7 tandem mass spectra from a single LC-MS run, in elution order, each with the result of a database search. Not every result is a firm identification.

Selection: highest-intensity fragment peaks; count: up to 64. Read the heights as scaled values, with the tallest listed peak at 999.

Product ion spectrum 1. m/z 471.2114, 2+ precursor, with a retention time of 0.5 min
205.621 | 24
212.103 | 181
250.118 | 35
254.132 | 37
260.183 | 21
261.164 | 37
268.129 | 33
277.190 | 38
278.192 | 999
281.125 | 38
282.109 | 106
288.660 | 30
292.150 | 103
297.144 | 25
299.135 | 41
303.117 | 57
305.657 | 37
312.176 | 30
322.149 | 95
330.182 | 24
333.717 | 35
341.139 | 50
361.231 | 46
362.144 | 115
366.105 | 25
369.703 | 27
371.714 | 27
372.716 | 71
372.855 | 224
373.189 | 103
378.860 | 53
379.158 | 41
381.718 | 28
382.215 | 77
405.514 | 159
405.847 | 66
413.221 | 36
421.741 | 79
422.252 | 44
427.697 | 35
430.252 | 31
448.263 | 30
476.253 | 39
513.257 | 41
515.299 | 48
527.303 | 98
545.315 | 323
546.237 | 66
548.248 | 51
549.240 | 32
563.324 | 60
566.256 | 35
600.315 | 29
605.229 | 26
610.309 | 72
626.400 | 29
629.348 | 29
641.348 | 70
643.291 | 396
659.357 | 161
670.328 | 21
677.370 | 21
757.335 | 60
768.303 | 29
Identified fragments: y2 +PR(+6.02) at 278.192, y4 +ST(+79.97) at 546.237, y5 +P at 643.291, y5(2+) at 322.149, y6 +N at 757.335, y7(2+) +P at 427.697, b3 +SPN at 299.135, y2-H2O at 260.183, y2-NH3 at 261.164, y3-H3PO4 at 361.231, y4-H3PO4 at 448.263, y5-H3PO4 at 545.315, y6-H3PO4 at 659.357, y6-H3PO4(2+) at 330.182, b3-H2O at 281.125, b3-NH3 at 282.109, b4-NH3 at 379.158, b6-H3PO4 at 566.256, internal-PN at 212.103, internal-PST(+79.97) at 366.105
Best candidate: SPNPST(+79.97)PR(+6.02), probable, 90%
Modifications: phosphorylation on T6 and a heavy SILAC label on R8; Elemental formula: C29[13C]6H59N12O16P; Precursor error: -3.0 ppm; Source protein: Ribosomal L1 domain-containing protein 1 (RSL1D1, O76021); Taxon: Homo sapiens; Precursor neutral mass: 940.408 Da; Order not shown by the fragments: S5-T6, P7-R8

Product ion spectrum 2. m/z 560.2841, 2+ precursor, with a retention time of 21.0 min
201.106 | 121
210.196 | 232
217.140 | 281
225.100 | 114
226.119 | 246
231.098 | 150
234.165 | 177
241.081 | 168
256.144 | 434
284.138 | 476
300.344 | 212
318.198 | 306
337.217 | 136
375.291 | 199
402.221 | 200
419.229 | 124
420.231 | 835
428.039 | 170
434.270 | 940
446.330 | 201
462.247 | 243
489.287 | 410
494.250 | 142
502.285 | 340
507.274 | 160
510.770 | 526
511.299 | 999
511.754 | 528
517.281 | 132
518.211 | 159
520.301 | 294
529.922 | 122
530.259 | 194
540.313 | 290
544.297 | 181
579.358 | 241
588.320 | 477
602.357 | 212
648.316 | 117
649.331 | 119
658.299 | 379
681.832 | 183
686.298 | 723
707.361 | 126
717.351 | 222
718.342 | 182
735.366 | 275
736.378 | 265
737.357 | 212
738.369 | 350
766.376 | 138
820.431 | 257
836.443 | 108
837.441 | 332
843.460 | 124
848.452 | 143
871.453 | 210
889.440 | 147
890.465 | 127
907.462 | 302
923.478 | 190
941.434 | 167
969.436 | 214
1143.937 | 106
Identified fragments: y2 +WK(+4.03) at 337.217, y3 +P at 434.270, y5 +PA at 602.357, b4 at 518.211, b6 +PA at 686.298, b8 +PW at 969.436, b4-H3PO4 at 420.231, b5-H3PO4 at 517.281, b6-H3PO4 at 588.320, b8-H3PO4 at 871.453, a6 at 658.299, a8 at 941.434, parent-H3PO4(2+) at 511.299
Best candidate: SR(+6.02)TS(+79.97)PAPWK(+4.03), likely, 75% or S(+79.97)R(+6.02)TSPAPWK(+4.03), unlikely, 15% or SR(+6.02)T(+79.97)SPAPWK(+4.03), unlikely, 10%
Source protein: Serine/arginine repetitive matrix protein 2 (SRRM2, Q9UQ35); Taxon: Homo sapiens; Precursor neutral mass: 1118.554 Da

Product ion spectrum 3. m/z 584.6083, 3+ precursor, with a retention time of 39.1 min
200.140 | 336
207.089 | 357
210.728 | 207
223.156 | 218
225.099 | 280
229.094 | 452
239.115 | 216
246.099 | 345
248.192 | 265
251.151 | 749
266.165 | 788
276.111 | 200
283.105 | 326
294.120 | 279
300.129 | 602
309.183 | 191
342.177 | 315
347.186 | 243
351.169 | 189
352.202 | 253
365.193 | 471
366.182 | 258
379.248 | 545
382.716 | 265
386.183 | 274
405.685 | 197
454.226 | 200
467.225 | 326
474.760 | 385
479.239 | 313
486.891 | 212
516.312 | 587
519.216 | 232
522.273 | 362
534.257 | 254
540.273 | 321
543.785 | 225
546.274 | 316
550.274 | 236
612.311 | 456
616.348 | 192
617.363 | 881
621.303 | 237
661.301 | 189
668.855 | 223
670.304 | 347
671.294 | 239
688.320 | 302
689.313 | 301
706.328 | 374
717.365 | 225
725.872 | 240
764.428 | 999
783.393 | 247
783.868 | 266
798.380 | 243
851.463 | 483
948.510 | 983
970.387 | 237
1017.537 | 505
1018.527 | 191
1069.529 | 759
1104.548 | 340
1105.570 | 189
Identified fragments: y2 +DK(+4.03) at 266.165, y3 +L at 379.248, y4 +H at 516.312, y5 +T at 617.363, y5(2+) at 309.183, y6 +F at 764.428, y6(2+) at 382.716, y7 +S at 851.463, y8 +P at 948.510, y8(2+) at 474.760, y11(2+) +HSS(+79.97) at 670.304, y13(2+) +NI at 783.868, b3 +ANN at 300.129, b5 +IH at 550.274, y9-H3PO4 at 1017.537, y10-H3PO4 at 1104.548, y11-H2O(2+) at 661.301, b3-NH3 at 283.105, b7-H3PO4 at 706.328, b9-H2O at 970.387, internal-HS-H2O at 207.089, internal-IH-CO at 223.156, internal-HS at 225.099, internal-NN at 229.094, internal-TH at 239.115, internal-IH at 251.151, internal-NNI at 342.177, internal-THL at 352.202, internal-NIH at 365.193, internal-FTH at 386.183, internal-THLD at 467.225, internal-NNIH at 479.239
Best candidate: ANNIHSS(+79.97)PSFTHLDK(+4.03), likely, 80% or ANNIHS(+79.97)SPSFTHLDK(+4.03), unlikely, 20%
Source protein: Microcephalin (MCPH1, Q8NEM0); Taxon: Homo sapiens; Precursor neutral mass: 1750.803 Da

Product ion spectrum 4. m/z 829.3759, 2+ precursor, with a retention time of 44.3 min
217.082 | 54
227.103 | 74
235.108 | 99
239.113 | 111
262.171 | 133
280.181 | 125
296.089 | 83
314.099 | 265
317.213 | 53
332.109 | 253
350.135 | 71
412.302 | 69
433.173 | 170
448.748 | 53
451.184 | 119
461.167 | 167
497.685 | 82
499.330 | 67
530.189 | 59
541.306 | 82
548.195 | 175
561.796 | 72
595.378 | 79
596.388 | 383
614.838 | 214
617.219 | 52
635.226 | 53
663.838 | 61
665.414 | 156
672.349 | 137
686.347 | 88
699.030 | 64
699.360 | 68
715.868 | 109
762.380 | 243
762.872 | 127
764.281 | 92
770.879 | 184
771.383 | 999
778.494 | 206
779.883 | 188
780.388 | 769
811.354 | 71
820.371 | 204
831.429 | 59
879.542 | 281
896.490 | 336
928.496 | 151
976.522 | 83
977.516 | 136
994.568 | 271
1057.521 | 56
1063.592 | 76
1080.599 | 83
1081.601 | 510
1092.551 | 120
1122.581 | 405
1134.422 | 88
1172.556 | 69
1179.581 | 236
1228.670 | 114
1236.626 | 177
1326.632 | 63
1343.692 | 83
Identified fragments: y2 +EK(+4.03) at 280.181, y3 +K(+4.03) at 412.302, y4 +S at 499.330, y5 +P at 596.388, y8 +TLS(+79.97) at 977.516, y9 +D at 1092.551, y10 +S at 1179.581, y11 +F at 1326.632, b2 +ES at 217.082, b3 +D at 332.109, y2-H2O at 262.171, y6-H3PO4 at 665.414, y7-H3PO4 at 778.494, y8-H3PO4 at 879.542, y9-H3PO4 at 994.568, y10-H3PO4 at 1081.601, y10-H3PO4(2+) at 541.306, y11-H3PO4 at 1228.670, y11-H3PO4(2+) at 614.838, y12-H3PO4 at 1343.692, y12-H3PO4(2+) at 672.349, y13-H3PO4(2+) at 715.868, b3-H2O at 314.099, b4-H2O at 461.167, b5-H2O at 548.195, b7-H2O at 764.281, parent-H3PO4(2+) at 780.388, parent-H2O(2+) at 820.371, internal-FS at 235.108, internal-PSK(+4.03) at 317.213, internal-SDF at 350.135, internal-FSDT at 451.184
Best candidate: ESDFSDTLS(+79.97)PSK(+4.03)EK(+4.03), confident, 99%
Modifications: phosphorylation on S9, a SILAC label on K12 and a SILAC label on K14; Elemental formula: C66H97[2H]8N16O31P; Precursor error: +0.1 ppm; Source protein: Sarcolemmal membrane-associated protein (SLMAP, Q14BN4); Taxon: Homo sapiens; Precursor neutral mass: 1656.737 Da; Order not shown by the fragments: E1-S2, T7-S9, E13-K14

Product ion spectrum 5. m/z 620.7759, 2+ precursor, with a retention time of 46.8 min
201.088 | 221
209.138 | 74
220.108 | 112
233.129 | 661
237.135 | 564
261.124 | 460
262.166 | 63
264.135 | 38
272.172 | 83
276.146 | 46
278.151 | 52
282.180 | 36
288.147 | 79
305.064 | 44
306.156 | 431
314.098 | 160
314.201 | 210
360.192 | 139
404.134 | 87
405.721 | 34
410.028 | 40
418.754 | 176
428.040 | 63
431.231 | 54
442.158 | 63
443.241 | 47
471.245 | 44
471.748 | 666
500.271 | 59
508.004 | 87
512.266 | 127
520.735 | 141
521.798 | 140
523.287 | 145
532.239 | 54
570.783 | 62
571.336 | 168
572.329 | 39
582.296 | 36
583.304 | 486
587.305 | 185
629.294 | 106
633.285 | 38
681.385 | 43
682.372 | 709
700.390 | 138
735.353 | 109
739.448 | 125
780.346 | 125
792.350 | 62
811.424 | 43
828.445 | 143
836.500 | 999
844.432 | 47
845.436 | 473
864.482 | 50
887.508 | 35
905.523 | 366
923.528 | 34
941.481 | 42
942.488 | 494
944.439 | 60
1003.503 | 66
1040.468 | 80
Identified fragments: y2 +YK(+4.03) at 314.201, y3 +E at 443.241, y6 +VAS(+79.97) at 780.346, y8 +PY at 1040.468, y8(2+) at 520.735, b2 +AE at 201.088, y4-H3PO4 at 512.266, y5-H3PO4 at 583.304, y6-H3PO4 at 682.372, y7-H3PO4 at 845.436, y8-H3PO4 at 942.488, y8-H3PO4(2+) at 471.748, internal-PYV at 360.192, internal-PYVA at 431.231
Best candidate: AEPYVAS(+79.97)EYK(+4.03), confident, 99%
Modifications: phosphorylation on S7 and a SILAC label on K10; Elemental formula: C53H74[2H]4N11O21P; Precursor error: +0.8 ppm; Source protein: Dedicator of cytokinesis protein 9 (DOCK9, Q9BZ29); Taxon: Homo sapiens; Precursor neutral mass: 1239.537 Da; Order not shown by the fragments: A1-E2, P3-Y4, V5-S7, Y9-K10

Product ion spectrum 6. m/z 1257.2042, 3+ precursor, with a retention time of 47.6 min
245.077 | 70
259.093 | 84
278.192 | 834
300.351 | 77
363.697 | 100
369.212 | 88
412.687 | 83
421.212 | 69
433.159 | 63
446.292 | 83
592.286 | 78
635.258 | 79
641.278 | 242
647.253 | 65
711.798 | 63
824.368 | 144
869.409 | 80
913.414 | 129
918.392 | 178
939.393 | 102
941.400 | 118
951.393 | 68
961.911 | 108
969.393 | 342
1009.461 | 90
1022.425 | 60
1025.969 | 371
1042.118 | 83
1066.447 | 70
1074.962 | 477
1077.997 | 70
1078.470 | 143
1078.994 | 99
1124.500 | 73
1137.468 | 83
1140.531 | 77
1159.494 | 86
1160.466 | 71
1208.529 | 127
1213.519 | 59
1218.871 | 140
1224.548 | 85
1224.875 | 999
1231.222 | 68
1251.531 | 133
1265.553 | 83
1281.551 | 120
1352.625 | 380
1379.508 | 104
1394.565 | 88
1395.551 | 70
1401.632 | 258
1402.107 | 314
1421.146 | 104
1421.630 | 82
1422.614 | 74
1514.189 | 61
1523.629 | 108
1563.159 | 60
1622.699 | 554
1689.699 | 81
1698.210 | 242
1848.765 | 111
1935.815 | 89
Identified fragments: y2 +PR(+6.02) at 278.192, y6 at 824.368, y6(2+) at 412.687, b4 at 433.159, b6 +VD at 647.253, b9 +GQH at 969.393, b10 +P at 1066.447, b12 +AQ at 1265.553, b14 +EE at 1523.629, b15 +V at 1622.699, b18 +PES at 1935.815, y6-H3PO4(2+) at 363.697, b9-H2O at 951.393, a9 at 941.400, parent-H3PO4(3+) at 1224.548, parent-NH3(3+) at 1251.531
Best candidate: SSEEVDGQHPAQEEVPESPQTSGPEAENR(+6.02)C(+57.02)GS(+79.97)PR(+6.02), probable, 85%
Modifications: a heavy SILAC label on R29, carbamidomethylation on C30, phosphorylation on S32 and a heavy SILAC label on R34; Elemental formula: C135[13C]12H230N47O65PS; Precursor error: -2.4 ppm; Source protein: CapZ-interacting protein (RCSD1, Q6JBY9); Taxon: Homo sapiens; Precursor neutral mass: 3768.591 Da; Order not shown by the fragments: S1-E4, V5-D6, G7-H9, A11-Q12, P16-S18, P19-N28, R29-S32, P33-R34

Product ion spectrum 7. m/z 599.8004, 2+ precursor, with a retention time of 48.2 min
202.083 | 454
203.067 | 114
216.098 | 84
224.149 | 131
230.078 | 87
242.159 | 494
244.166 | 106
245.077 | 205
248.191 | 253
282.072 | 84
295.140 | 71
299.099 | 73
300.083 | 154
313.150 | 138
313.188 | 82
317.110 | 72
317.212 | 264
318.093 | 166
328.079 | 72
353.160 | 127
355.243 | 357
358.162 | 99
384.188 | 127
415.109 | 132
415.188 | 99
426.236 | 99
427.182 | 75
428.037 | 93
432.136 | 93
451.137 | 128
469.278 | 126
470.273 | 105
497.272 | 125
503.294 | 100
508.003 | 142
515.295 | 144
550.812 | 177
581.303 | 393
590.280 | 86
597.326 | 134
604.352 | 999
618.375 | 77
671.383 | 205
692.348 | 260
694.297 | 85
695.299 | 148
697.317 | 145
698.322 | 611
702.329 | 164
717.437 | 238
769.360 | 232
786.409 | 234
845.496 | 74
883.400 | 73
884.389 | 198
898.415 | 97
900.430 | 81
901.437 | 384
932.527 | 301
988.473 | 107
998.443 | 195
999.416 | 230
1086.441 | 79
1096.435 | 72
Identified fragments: y6 at 702.329, b4 at 384.188, b5 +L at 497.272, y6-H3PO4 at 604.352, y7-H3PO4 at 717.437, y8-H3PO4 at 845.496, y9-H3PO4 at 932.527, y10-H3PO4(2+) at 515.295, a5 at 469.278, parent-H3PO4(2+) at 550.812, internal-PSQ-H2O at 295.140, internal-PSQ at 313.150, internal-PSQL at 426.236
Best candidate: APSQLPLS(+79.97)GSR(+6.02), possible, 50% or APSQLPLSGS(+79.97)R(+6.02), possible, 50%
Source protein: Kinesin-like protein KIFC1 (KIFC1, Q9BW19); Taxon: Homo sapiens; Precursor neutral mass: 1197.586 Da

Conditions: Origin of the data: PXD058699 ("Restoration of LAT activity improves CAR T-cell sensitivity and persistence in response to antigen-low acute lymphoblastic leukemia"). The analysed material came from Homo sapiens. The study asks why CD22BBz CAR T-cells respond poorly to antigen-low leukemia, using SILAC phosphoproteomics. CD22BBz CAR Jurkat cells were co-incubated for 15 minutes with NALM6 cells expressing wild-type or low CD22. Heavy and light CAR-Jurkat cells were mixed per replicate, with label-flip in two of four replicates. Experimental condition: strain: Jurkat (CD22BBz CAR clone) co-incubated with NALM6; material: cells; time: 15 min co-incubation; extract: phosphopeptides (TiO2 and Fe-NTA enrichment); fraction: high pH fraction 6. Peptides were generated by digestion with trypsin. Mass spectrometer Q Exactive HF-X, fragmentation HCD.